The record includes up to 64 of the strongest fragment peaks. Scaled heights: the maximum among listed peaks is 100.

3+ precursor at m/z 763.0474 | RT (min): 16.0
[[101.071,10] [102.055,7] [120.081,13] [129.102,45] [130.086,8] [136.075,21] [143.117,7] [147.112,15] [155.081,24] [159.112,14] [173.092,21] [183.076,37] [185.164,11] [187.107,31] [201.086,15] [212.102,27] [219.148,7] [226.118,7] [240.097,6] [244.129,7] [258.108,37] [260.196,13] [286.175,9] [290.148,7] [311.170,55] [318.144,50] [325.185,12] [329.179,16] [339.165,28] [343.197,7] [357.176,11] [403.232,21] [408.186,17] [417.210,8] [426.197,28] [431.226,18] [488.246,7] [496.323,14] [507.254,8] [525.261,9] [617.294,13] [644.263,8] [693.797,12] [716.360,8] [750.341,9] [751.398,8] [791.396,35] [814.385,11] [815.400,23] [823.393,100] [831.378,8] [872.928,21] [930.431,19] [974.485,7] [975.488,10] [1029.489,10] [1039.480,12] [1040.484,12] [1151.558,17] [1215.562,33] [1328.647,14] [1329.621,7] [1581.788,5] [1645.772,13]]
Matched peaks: 102.055 is a1; 129.102 is y1-H2O; 130.086 is y1-NH3; 136.075 is imm Y; 147.112 is y1; 155.081 is int. PG; 159.112 is int. VS-CO; 173.092 is a2; 183.076 is b2-H2O; 187.107 is int. VS; 201.086 is b2; 226.118 is int. GVS-H2O; 240.097 is b3-H2O; 244.129 is int. GVS; 258.108 is b3; 260.196 is y2; 286.175 is int. VSV; 318.144 is int. PGY; 329.179 is a4; 339.165 is b4-H2O; 343.197 is int. GVSV; 357.176 is b4; 417.210 is int. VPGY; 426.197 is b5-H2O; 431.226 is int. PGYI; 488.246 is int. PGYIG; 496.323 is y4; 525.261 is b6-H2O; 617.294 is int. PGYIGE; 791.396 is y15-CH4SO^2; 814.385 is y15-H2O^2; 815.400 is y7; 823.393 is y15^2; 872.928 is y16^2; 930.431 is y8; 1029.489 is y9; 1151.558 is y11-CH4SO; 1215.562 is y11; 1328.647 is y12; 1581.788 is y15-CH4SO; 1645.772 is y15
Putative peptide: EAGVSVVPGYIGEVDGM[+15.9949]DHVIK 99%
Explained intensity: 74%
Cleavages seen: 13 of 21
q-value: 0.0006
Neutral mass: 2286.120 Da

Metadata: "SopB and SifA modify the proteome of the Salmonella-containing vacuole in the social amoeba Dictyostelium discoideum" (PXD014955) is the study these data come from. The study covers Dictyostelium discoideum and Salmonella enterica subsp. enterica serovar Typhimurium str. 14028S. Sample conditions: fraction: gel slice 4. Digested with trypsin. Acquisition: HCD on Q Exactive.